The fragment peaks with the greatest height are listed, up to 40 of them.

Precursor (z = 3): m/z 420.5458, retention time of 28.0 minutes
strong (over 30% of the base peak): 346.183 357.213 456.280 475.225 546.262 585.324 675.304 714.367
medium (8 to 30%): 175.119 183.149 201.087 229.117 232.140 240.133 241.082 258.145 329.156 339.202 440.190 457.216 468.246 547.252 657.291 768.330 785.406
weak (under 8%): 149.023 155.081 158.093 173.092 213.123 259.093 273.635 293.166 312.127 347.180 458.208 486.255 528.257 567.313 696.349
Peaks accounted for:
  175.119 y1+
  232.140 y2+
  346.183 y3+
  475.225 y4+
  546.262 y5+
  273.635 y5++
  675.304 y6+
  258.145 b2+
  357.213 b3+
  456.280 b4+
  585.324 b5+
  293.166 b5++
  714.367 b6+
  785.406 b7+
  158.093 y1-NH3+
  329.156 y3-NH3+
  457.216 y4-H2O+
  528.257 y5-H2O+
  657.291 y6-H2O+
  240.133 b2-H2O+
  339.202 b3-H2O+
  567.313 b5-H2O+
  173.092 int. EA-CO
  201.087 int. EA
  229.117 int. EV
  241.082 int. EE-H2O
  259.093 int. EE
Rank 1: KEVVEEAENGR, secure
Modifications: none | Chemical formula: C51H86N16O21 | Calculated mass: 1258.6153 Da | Error: +0.2 ppm | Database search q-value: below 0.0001 | Organism: Homo sapiens | Precursor neutral mass: 1258.616 Da | Stretches of unproven order: K1-E2

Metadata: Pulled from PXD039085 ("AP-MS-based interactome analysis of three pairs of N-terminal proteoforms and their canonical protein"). The sample derives from Homo sapiens. HEK293T cells transfected with bait-FLAG, lysed in NP-40 buffer, anti-FLAG pull-down on Protein G beads, on-bead trypsin digestion; nanoLC C18 (HSS T3) on Q Exactive HF, data-dependent top-12 acquisition. Enzymatic digestion was performed using trypsin. MS2 spectra: HCD, acquired on Q Exactive HF.